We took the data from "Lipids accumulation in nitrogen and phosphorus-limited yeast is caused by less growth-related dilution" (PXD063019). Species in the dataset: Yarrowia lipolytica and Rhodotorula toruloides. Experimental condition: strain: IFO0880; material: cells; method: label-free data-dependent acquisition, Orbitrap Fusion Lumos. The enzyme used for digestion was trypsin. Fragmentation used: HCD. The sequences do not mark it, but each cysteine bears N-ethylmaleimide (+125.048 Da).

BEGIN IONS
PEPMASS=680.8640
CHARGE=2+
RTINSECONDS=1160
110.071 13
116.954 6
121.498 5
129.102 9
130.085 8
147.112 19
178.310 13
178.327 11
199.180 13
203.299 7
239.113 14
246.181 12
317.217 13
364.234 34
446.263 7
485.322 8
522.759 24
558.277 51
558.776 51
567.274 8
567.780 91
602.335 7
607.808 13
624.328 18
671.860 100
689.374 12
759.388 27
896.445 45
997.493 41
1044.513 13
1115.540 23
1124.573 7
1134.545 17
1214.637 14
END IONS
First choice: IIHTHSPEEAVK
P(correct): 0.99
Also possible: none close
Chemical formula: C60H97N17O19 | Calculated monoisotopic mass: 1359.7147 Da | Mass error: -0.9 ppm | Stretches of unproven order: P7-E8
Ion assignments:
110.071 immonium H
129.102 y1-H2O+
130.085 y1-NH3+
147.112 y1+
199.180 a2+
239.113 internal HT
246.181 y2+
317.217 y3+
364.234 b3+
446.263 y4+
522.759 b9++
558.277 b10++
558.776 y10-H2O++
567.780 y10++
602.335 b5+
607.808 b11++
624.328 y11++
671.860 parent-H2O++
689.374 b6+
759.388 y7+
896.445 y8+
997.493 y9+
1044.513 b9+
1115.540 b10+
1134.545 y10+